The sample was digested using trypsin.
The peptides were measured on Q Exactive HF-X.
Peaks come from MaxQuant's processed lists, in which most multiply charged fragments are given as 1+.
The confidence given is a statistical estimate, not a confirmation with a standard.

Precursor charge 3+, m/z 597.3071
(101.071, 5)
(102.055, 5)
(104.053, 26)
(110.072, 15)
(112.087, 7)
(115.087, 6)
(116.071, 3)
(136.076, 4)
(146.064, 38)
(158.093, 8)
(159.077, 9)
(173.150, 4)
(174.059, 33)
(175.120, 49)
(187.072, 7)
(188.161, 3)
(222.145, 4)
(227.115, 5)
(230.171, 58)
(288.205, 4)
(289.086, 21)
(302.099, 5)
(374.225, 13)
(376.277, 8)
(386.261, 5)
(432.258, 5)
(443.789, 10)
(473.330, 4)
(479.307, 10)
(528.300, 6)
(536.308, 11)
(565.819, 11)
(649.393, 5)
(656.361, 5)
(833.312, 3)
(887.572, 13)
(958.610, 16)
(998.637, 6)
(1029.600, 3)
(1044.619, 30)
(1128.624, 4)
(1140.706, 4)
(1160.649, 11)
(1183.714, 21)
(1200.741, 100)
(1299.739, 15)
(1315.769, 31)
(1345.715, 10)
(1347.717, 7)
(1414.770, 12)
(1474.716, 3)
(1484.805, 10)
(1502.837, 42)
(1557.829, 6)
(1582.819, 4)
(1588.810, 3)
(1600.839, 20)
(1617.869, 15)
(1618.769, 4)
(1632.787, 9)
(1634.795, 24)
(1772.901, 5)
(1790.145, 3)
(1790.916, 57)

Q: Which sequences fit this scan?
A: (+42.01)-MDADDSRAPK(+229.16)GSLR - very high

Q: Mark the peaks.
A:
mz,ion
104.05,imm(M)
112.09,imm(R-NH3)
146.06,a1
158.09,y1-NH3
159.08,int DA-CO
174.06,b1
175.12,y1
187.07,int DA
230.17,intact tag
288.21,y2
289.09,b2
302.10,int DAD
386.26,y5-H2O++
432.26,y4
443.79,y6++
479.31,y7++
833.31,b7
1183.71,y9-NH3
1200.74,y9
1315.77,y10
1484.81,y12-NH3

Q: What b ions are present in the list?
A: b1, b2 and b7.

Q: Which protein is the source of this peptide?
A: ATP-dependent 6-phosphofructokinase, platelet type (PFKP, Q01813), residues 1 to 14.

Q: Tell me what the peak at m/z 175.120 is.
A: The peak at m/z 175.120 comes from y1, that is, the last residue (R), charge 1+.